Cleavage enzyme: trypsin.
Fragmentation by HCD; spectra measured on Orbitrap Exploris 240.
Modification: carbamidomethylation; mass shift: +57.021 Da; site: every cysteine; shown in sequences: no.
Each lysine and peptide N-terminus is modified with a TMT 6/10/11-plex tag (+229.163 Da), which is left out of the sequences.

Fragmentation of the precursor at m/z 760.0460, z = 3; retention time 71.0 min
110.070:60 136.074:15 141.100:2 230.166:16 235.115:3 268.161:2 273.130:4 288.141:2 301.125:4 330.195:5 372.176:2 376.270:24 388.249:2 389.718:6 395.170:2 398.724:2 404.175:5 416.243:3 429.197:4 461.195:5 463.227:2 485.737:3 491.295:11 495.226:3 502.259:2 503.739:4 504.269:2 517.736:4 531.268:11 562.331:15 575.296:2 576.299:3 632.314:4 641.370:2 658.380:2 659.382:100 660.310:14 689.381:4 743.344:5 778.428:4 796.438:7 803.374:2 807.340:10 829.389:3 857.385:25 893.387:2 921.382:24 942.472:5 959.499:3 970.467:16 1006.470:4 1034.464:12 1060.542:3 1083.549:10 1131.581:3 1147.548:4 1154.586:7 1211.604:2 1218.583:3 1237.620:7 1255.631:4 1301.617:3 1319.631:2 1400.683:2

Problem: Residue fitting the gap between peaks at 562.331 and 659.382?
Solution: Spacing 97.051 -> proline (P), residue mass 97.053.

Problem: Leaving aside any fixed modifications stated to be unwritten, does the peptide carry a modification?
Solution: Yes, oxidation on M4.

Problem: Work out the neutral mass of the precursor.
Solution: First m/z − 1.00728, then × 3: 2277.116 Da.

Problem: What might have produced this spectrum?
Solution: WDEM(+15.99)NILATYHPADK 99%

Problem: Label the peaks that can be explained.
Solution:
ion	m/z
immonium H	110.070
immonium Y	136.074
whole tag	230.166
internal HP	235.115
internal YH-CO	273.130
internal YH	301.125
y4++	330.195
y1	376.270
a1	388.249
y5-H2O++	389.718
y5++	398.724
b1	416.243
y2	491.295
b2	531.268
y3	562.331
a3	632.314
y4-H2O	641.370
y4	659.382
b3	660.310
b4-CH4SO	743.344
y5-H2O	778.428
y5	796.438
b4	807.340
b5-CH4SO	857.385
a5	893.387
b5	921.382
y6-NH3	942.472
y6	959.499
b6-CH4SO	970.467
a6	1006.470
b6	1034.464
y7	1060.542
b7-CH4SO	1083.549
y8	1131.581
b7	1147.548
b8-CH4SO	1154.586
b8	1218.583
b9-CH4SO	1255.631
b9-H2O	1301.617
b9	1319.631

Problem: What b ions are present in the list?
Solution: b1, b2, b3, b4, b5, b6, b7, b8 and b9.